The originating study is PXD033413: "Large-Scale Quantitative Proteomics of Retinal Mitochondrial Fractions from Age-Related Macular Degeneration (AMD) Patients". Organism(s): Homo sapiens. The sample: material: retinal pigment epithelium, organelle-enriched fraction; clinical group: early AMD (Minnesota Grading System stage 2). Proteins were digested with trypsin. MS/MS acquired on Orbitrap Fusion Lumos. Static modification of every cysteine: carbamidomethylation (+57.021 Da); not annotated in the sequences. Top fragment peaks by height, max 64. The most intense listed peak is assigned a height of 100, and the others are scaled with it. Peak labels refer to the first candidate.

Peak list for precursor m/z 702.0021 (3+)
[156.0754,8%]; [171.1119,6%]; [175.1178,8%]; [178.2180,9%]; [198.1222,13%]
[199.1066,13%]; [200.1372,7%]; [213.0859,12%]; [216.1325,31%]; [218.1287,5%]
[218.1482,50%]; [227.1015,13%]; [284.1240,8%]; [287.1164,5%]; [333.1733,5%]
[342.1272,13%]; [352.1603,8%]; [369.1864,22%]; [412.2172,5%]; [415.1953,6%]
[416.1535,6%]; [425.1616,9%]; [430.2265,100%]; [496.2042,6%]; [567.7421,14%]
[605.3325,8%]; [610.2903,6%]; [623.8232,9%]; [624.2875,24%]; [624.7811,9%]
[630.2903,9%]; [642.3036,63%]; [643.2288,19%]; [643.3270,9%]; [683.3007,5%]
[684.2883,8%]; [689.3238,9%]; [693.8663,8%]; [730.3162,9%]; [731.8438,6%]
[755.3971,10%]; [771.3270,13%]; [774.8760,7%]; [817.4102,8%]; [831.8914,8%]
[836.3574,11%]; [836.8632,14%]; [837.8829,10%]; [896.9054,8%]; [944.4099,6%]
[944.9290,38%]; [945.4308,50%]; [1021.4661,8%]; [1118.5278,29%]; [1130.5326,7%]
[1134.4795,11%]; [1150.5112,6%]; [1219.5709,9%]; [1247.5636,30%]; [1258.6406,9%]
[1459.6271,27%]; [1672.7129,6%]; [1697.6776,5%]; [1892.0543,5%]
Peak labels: y2 +AK 218.1482, y3 +D 333.1733, y4 +P 430.2265, y6 +PD 642.3036, y7 +I 755.3971, y10 +PEH 1118.5278, y11^2+ +K 623.8232, y14^2+ +DWD 831.8914, y16^2+ +PE 944.9290, y16^3+ 630.2903, b2 +SK 216.1325, b12^2+ 731.8438, b14^2+ +PD 837.8829, y2-H2O 200.1372, y4-H2O 412.2172, y6-H2O 624.2875, y7-H2O^2+ 369.1864, b2-H2O 198.1222, b2-NH3 199.1066, int. PD 213.0859, int. PE 227.1015, int. PDA 284.1240, int. PED 342.1272, int. PDPD 425.1616, int. PEDWD 643.2288, int. PEHIPD 689.3238, int. PEDWDK 771.3270, y16^2+ isotope 945.4308
Candidate sequences:
1. SKPEDWDKPEHIPDPDAK - high, 99%
Calculated monoisotopic mass: 2102.9909 Da; Explained intensity: 65%; Backbone bonds with an ion: 9 of 17; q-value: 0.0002; Source protein: Calreticulin (CALR, P27797); Neutral mass: 2102.984 Da; Peptide ends: one end was not made by the enzyme; Order taken from the database: S1-K2, P3-E4, D5-D7, P9-H11, P13-D14, A17-K18